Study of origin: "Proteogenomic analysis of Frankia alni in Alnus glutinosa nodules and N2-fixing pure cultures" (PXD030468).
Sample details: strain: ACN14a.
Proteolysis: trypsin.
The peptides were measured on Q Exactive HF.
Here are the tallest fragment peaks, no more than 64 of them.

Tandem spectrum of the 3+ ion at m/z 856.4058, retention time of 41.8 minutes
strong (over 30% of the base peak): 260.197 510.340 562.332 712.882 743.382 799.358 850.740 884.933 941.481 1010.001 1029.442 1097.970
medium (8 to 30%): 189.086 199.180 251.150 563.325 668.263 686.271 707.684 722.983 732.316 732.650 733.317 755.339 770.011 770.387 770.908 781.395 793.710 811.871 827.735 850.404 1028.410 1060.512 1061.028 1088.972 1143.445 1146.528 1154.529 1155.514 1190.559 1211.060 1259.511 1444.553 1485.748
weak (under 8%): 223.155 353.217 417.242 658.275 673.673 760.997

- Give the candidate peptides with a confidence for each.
  STSGDTHLGGDDWDQRITDHLIK (secure)

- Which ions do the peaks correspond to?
  189.086 b2, 223.155 internal-HL-CO, 251.150 internal-HL, 260.197 y2, 510.340 y4, 562.332 y9(2+), 658.275 a7, 668.263 b7-H2O, 686.271 b7, 712.882 y11(2+), 770.387 y12(2+), 793.710 y21(3+), 799.358 b8, 850.404 prec-H2O(3+), 850.740 prec-NH3(3+), 884.933 y15(2+), 941.481 y16(2+), 1010.001 y17(2+), 1028.410 b11, 1029.442 b19(2+), 1060.512 y18(2+), 1088.972 b20-H2O(2+), 1097.970 b20(2+), 1143.445 b12, 1154.529 b21(2+), 1211.060 b22(2+), 1444.553 b14